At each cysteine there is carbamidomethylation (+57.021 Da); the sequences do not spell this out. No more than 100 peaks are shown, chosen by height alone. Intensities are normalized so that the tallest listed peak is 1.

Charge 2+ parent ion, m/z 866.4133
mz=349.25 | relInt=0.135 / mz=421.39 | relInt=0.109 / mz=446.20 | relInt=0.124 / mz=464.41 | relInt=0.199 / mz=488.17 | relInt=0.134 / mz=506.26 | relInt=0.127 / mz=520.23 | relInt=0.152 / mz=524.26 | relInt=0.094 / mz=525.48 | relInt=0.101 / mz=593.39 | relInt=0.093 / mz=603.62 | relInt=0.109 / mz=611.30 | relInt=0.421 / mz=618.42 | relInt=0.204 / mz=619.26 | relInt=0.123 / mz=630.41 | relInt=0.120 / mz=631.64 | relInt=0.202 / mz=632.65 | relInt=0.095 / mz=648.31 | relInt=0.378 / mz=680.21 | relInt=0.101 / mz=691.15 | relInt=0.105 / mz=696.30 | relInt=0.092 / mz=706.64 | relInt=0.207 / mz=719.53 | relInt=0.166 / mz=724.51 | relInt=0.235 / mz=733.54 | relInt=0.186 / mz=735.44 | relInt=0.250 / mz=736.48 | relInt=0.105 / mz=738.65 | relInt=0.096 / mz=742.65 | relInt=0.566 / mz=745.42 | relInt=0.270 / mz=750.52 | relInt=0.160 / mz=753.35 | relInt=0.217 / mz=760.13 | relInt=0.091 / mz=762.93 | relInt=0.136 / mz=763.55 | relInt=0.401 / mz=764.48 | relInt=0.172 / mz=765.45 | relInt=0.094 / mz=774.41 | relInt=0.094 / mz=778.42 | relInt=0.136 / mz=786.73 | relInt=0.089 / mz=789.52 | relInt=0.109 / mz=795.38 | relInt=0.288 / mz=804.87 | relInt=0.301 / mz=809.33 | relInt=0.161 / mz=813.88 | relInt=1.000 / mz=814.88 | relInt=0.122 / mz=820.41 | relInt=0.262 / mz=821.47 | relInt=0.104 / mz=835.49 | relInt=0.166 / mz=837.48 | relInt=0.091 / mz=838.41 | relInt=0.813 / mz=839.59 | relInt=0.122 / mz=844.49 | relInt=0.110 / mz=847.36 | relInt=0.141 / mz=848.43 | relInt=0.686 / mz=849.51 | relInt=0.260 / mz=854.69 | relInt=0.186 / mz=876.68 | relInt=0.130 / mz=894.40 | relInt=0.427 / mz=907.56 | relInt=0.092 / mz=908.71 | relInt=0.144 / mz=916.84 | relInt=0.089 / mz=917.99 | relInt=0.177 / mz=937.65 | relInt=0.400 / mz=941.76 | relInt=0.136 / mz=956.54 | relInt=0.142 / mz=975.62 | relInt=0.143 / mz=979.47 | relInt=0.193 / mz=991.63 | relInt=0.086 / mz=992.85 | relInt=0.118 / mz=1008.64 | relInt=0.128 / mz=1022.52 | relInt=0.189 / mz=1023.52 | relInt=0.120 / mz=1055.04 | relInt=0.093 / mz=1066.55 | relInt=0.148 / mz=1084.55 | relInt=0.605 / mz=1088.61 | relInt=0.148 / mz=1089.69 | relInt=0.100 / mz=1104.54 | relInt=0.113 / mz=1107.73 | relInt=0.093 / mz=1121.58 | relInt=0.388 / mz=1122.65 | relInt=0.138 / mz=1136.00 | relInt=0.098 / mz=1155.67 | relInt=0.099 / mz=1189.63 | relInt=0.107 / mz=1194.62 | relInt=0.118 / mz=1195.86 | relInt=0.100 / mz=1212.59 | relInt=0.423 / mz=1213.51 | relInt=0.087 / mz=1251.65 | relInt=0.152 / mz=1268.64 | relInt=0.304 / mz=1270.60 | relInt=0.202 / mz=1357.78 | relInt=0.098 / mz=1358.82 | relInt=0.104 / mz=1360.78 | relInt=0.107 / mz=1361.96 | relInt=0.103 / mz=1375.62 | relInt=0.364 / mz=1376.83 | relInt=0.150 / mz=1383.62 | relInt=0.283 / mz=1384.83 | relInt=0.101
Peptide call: VDAAYQFVNLFDKDS
ID confidence: 99%
Modified residues: none; Mass error: -1.8 ppm; Share of listed intensity explained: 40%; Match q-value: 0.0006; Protein: Outer membrane protein P1 (MXAN_7040, Q1CWS0); Measured neutral mass: 1730.812 Da; Specificity: one end was not made by the enzyme; Stretches of unproven order: V1-A4, N9-L10, K13-D14
Annotated peaks:
b(14)^2	813.88
y(7)	838.41
y(9)	1084.55
b(8)	894.40
y(10)	1212.59
y(5)	611.30
y(8)	937.65
b(10)	1121.58
b(6)	648.31
y(11)	1375.62
b(11)	1268.64
b(7)	795.38
b(12)	1383.62
y(7)-18	820.41
b(11)-17	1251.65
b(5)	520.23
y(9)-18	1066.55
b(10) 13C	1122.65
y(3)	349.25
y(4)-18	446.20
y(7) 13C	839.59
y(10)-18	1194.62
b(10)-17	1104.54
y(7)-18 13C	821.47
y(10) 13C	1213.51

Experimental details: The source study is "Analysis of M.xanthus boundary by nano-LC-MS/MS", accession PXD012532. The specimen is from Myxococcus xanthus DK 1622. Conditions of this sample: strain: DK1622; material: colony cells from interaction zone; medium: CTT agar (1.5%); pairing: wild type with wild type (non-boundary); genotype: wild type. The sample was digested using trypsin. MS/MS on LTQ Orbitrap Velos, fragmentation by CID. Fragment m/z values are accurate only to about 0.5.